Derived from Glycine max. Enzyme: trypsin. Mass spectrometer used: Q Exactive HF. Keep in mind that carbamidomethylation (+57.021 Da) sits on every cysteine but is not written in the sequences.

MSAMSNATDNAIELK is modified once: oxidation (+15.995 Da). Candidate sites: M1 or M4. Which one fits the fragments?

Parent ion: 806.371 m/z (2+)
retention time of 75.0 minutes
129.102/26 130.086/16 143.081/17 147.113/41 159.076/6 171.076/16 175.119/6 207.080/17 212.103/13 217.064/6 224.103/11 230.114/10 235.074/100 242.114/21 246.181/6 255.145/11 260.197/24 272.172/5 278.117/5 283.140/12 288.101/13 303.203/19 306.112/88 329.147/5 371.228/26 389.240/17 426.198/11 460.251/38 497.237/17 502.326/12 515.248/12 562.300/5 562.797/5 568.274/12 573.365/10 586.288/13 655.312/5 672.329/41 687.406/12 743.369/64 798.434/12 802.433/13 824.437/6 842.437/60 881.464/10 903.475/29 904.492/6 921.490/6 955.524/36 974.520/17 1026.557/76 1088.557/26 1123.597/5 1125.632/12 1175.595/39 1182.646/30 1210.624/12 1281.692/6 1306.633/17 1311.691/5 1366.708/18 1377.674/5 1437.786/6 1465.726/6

The site that agrees with b2 at 235.074, b3 at 306.112 and y12 at 1306.633 is M1 and not M4. M1 bears the modification, and the peptide is M(+15.99)SAMSNATDNAIELK.

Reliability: 99%
Fragment matches: 235.074 b2; 306.112 b3; 147.113 y1; 1175.595 y11; 903.475 y8; 371.228 y3-18; 129.102 y1-18; 1088.557 y10; 260.197 y2; 242.114 b3-64; 974.520 y9; 207.080 a2; 1306.633 y12; 389.240 y3; 171.076 b2-64; 130.086 y1-17; 288.101 b3-18; 802.433 y7; 687.406 y6; 502.326 y4; 573.365 y5; 159.076 int(SA); 217.064 b2-18; 1377.674 y13; 278.117 a3
Looks chimeric with: AASAEGVALVAPDTSPR/2 at m/z 806.42, with 143.081 b2; 175.119 y1; 230.114 b3; 272.172 y2; 460.251 y4; 586.288 b7; 672.329 y6; 743.369 y7; 842.437 y8; 955.524 y9; 1026.557 y10; 1125.632 y11; 1182.646 y12; 1311.691 y13